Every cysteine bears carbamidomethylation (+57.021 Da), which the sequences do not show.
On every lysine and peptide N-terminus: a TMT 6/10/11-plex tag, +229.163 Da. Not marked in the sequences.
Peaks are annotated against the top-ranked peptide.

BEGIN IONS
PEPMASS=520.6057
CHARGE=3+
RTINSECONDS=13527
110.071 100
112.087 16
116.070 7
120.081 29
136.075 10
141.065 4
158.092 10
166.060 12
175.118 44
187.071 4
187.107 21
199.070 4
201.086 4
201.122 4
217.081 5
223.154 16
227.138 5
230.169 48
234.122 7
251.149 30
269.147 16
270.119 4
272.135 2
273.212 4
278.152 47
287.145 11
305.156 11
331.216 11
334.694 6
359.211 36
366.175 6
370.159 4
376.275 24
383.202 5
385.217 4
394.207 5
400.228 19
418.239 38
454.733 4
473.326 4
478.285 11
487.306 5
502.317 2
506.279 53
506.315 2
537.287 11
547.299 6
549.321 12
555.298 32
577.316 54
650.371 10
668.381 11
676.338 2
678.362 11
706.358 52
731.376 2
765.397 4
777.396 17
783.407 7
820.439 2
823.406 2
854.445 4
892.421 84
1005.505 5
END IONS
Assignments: nothing assigned
Match: no peptide assigned

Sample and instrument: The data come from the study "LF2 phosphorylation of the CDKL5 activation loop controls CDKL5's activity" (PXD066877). Taxonomy: Chlamydomonas reinhardtii. The sample: method: TMT 6-plex, Q Exactive Plus. The digesting enzyme was trypsin. Precursor fragmentation: HCD.